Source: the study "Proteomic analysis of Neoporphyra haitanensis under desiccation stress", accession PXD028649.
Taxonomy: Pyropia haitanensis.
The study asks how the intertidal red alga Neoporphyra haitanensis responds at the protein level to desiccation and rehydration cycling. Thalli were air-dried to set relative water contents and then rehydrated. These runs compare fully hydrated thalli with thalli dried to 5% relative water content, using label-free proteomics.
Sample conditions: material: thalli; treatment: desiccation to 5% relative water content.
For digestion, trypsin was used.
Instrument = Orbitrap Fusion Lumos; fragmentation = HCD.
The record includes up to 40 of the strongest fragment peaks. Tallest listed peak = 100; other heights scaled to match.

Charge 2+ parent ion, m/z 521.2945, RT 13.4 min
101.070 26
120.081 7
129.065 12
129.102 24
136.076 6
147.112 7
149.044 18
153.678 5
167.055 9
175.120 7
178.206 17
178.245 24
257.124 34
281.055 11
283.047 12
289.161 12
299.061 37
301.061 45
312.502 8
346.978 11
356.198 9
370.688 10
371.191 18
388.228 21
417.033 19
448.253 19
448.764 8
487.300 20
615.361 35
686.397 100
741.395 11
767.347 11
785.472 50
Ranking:
1. GAQVAQVVGGR [0.99]
PTMs: none | Molecular formula: C43H76N16O14 | Calculated mass: 1040.5727 Da | Matched intensity: 49% | Bonds covered: 8 of 10 | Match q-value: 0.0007 | Source protein: Uncharacterized protein (I4F81_012558, A0ACC3CJS3) | Order not shown by the fragments: G1-A2
Matched peaks:
686.40: y7+
785.47: y8+
615.36: y6+
257.12: b3+
101.07: a2+
388.23: y4+
487.30: y5+
289.16: y3+
129.07: b2+
356.20: b4+
175.12: y1+